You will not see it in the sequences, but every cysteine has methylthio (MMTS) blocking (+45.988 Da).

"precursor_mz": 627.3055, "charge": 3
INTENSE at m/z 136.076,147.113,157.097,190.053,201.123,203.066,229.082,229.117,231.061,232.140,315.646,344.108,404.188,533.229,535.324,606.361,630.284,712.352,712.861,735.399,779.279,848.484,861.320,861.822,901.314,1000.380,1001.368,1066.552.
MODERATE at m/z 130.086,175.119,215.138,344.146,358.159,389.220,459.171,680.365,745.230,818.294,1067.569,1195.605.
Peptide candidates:
  (+42.01)-ADDIDIEAM(+15.99)LEAPYKK	very high, 99%
Formula: C82H130N18O30S; Theoretical neutral mass: 1878.8921 Da; Precursor mass error: +1.4 ppm; Matched intensity: 30%; Bonds covered: 10 of 15; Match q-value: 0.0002; Source protein: RNA-binding protein 39 (RBM39, Q14498); Position in protein: 2-17; Organism: Homo sapiens; Neutral mass: 1878.895 Da; Order not shown by the fragments: A1-D2, D5-I6, A8-M9, P13-K15
Peaks accounted for: 535.32 -> y4; 136.08 -> imm Y; 344.11 -> b3; 147.11 -> y1; 229.08 -> b2; 606.36 -> y5; 848.48 -> y7; 735.40 -> y6; 712.35 -> y12++; 1066.55 -> y9; 459.17 -> int(DDID); 1195.61 -> y10; 344.15 -> int(DDI); 389.22 -> int(PYK); 680.37 -> y12-CH4SO++; 130.09 -> y1-NH3; 358.16 -> int(DIE)

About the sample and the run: The biological source of the sample is Homo sapiens. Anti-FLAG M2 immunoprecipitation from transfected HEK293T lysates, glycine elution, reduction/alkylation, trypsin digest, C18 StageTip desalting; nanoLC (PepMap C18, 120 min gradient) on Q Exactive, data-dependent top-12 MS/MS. The digesting enzyme was trypsin. Instrument: Q Exactive (fragmentation by HCD).